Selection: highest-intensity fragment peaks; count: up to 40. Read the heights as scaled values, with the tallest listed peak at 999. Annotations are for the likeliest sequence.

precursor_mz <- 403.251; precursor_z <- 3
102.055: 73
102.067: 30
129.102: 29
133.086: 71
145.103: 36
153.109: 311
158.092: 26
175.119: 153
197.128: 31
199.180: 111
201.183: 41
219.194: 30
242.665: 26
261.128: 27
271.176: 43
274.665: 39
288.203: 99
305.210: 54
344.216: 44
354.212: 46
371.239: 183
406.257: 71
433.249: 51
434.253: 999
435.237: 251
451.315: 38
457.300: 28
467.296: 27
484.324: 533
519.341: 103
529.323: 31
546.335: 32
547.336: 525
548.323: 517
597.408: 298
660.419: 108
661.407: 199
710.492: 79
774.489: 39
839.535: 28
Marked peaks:
* 175.119 = y1 +R
* 288.203 = y2 +I
* 435.237 = y3 +M(ox)
* 548.323 = y4 +I
* 274.665 = y4 2+
* 661.407 = y5 +L
* 774.489 = y6 +L
* 434.253 = b1 +(itraq8)-E
* 547.336 = b2 +L
* 660.419 = b3 +L
* 158.092 = y1-NH3
* 271.176 = y2-NH3
* 371.239 = y3-CH4SO
* 484.324 = y4-CH4SO
* 242.665 = y4-CH4SO 2+
* 597.408 = y5-CH4SO
* 710.492 = y6-CH4SO
* 529.323 = b2-H2O
* 406.257 = a1
* 519.341 = a2
* 261.128 = int IM(ox)
* 102.055 = imm(E)
* 305.210 = whole tag
Plausible peptides: {"(itraq8)-ELLIM(ox)IR": "confident, 99%"}
Theoretical neutral mass: 1206.7313 Da
Share of listed intensity explained: 82%
Backbone bonds with an ion: 6 of 6
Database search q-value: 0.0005
Neutral mass: 1206.731 Da

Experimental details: The sample material stems from Phaeodactylum tricornutum. enzyme=trypsin. The instrument in this experiment was LTQ Orbitrap Velos.